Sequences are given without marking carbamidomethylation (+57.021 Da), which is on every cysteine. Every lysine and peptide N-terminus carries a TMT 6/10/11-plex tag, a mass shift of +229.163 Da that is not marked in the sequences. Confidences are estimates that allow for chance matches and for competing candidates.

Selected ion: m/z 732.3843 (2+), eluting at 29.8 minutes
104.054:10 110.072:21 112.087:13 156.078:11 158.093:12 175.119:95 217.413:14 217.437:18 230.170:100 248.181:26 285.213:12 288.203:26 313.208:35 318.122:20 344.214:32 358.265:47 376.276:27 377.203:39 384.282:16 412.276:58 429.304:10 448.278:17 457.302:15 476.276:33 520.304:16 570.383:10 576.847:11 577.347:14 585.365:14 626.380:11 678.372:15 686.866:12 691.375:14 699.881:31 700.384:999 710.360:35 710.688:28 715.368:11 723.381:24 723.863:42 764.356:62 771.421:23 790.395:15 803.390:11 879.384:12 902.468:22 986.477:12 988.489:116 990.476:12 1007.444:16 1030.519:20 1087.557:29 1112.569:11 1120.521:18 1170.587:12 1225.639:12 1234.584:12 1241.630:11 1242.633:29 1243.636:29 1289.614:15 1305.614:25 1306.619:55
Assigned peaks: {"y1+": 175.119, "y8+": 790.395, "y10+": 988.489, "y11+": 1087.557, "b1+": 377.203, "b2+": 476.276, "y1-NH3+": 158.093, "y7-H2O+": 715.368, "b2-CH4SO+": 412.276, "b11-CH4SO+": 1225.639, "a2+": 448.278, "p-H2O++": 723.381, "p-NH3++": 723.863, "imm. M": 104.054, "imm. R-NH3": 112.087, "whole tag": 230.170}
First choice: M(+15.99)VPTGMGAGLER [90%]
Mods: oxidation on M1; Molecular formula: C58[13C]4H107N16[15N]O19S2; Monoisotopic mass: 1462.7475 Da; Bond coverage: 4 of 11; From protein: Heterogeneous nuclear ribonucleoprotein M (Hnrnpm, Q62826); Protein positions: 492-503; Protein's organism: Rattus norvegicus; Observed mass: 1462.754 Da
Probable second peptide in the scan: NLQDAMQVCR, charge 2, m/z 732.37; its peaks: b4+ 700.384, y6+ 764.356, b5+ 771.421, y7+ 879.384, y8+ 1007.444, b7+ 1030.519, y9+ 1120.521, b9+ 1289.614

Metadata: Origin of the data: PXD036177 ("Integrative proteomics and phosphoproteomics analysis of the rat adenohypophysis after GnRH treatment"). The sample is from Rattus norvegicus. Recorded for this sample: material: adenohypophysis; multiplexed conditions: negative control and GnRH (gonadorelin) treated. Enzyme: trypsin. The fragmentation method was HCD, and the measurements were made on Q Exactive HF.